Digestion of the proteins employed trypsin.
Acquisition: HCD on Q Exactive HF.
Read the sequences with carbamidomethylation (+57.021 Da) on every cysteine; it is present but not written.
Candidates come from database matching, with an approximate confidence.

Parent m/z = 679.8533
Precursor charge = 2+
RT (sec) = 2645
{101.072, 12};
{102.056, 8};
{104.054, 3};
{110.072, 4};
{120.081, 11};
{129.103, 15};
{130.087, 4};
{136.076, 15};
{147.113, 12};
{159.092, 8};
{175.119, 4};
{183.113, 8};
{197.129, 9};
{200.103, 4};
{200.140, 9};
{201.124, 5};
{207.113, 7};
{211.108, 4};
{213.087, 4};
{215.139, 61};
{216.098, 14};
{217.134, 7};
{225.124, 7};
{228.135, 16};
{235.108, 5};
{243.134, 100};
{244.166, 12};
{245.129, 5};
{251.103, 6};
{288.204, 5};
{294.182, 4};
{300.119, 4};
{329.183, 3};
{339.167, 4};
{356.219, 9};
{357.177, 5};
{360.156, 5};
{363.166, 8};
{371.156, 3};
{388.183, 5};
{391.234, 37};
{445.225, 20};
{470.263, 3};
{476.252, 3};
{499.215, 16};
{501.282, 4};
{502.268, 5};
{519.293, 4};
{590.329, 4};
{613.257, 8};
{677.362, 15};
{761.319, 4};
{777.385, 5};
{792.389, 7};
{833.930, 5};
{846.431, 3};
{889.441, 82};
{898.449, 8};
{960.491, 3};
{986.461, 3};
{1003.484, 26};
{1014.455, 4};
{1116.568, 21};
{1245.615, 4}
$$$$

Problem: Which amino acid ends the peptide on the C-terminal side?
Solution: That is lysine (K).

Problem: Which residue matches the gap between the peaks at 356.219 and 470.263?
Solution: Difference 114.044, in line with asparagine (N) (residue mass 114.043).

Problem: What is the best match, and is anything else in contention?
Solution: IEINPDSAQPFK
P(correct): 99%

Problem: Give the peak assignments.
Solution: 101.07 = Q immonium | 102.06 = E immonium | 120.08 = F immonium | 129.10 = y_1-H2O | 130.09 = y_1-NH3 | 147.11 = y_1 | 200.10 = int(AQ) | 200.14 = int(IN-CO) | 213.09 = int(PD) | 215.14 = a_2 | 217.13 = int(PF-CO) | 225.12 = b_2-H2O | 228.14 = int(IN) | 243.13 = b_2 | 245.13 = int(PF) | 294.18 = y_2 | 300.12 = int(PDS) | 339.17 = int(EIN-H2O) | 356.22 = b_3 | 357.18 = int(EIN) | 371.16 = int(PDSA) | 388.18 = y_7-NH3^2 | 391.23 = y_3 | 445.23 = y_8^2 | 470.26 = b_4 | 499.22 = int(PDSAQ) | 501.28 = y_4-H2O | 502.27 = y_4-NH3 | 519.29 = y_4 | 590.33 = y_5 | 677.36 = y_6 | 792.39 = y_7 | 889.44 = y_8 | 986.46 = y_9-NH3 | 1003.48 = y_9 | 1116.57 = y_10 | 1245.62 = y_11

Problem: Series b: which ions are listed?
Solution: b2, b3 and b4.

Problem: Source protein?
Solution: Hsc70-interacting protein-like isoform X1 (LOC116288312, A0A6P8H644, Actinia tenebrosa), residues 185 to 196.